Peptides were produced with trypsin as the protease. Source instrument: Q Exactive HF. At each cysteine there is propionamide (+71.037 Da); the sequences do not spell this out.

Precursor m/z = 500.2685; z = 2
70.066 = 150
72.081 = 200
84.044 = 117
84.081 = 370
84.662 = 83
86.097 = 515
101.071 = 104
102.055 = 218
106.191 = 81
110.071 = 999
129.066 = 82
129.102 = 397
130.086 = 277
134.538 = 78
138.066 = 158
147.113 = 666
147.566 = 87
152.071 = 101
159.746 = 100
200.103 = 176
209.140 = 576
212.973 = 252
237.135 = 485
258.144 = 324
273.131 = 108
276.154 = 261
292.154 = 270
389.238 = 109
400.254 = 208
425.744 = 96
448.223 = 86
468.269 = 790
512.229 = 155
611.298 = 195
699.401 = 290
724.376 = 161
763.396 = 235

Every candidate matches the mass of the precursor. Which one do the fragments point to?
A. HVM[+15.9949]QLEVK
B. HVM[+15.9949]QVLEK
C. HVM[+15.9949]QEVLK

HVM[+15.9949]QVLEK, listed as B.

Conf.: 0.99
Explained peaks:
* 147.113 = y1
* 276.154 = y2
* 389.238 = y3
* 763.396 = y6
* 237.135 = b2
* 512.229 = b4
* 611.298 = b5
* 724.376 = b6
* 129.102 = y1-H2O
* 130.086 = y1-NH3
* 258.144 = y2-H2O
* 699.401 = y6-CH4SO
* 209.140 = a2
* 468.269 = prec-CH4SO²⁺
* 72.081 = immonium V
* 84.044 = immonium E-H2O
* 84.081 = immonium K-NH3
* 86.097 = immonium L/I
* 101.071 = immonium Q
* 102.055 = immonium E
* 110.071 = immonium H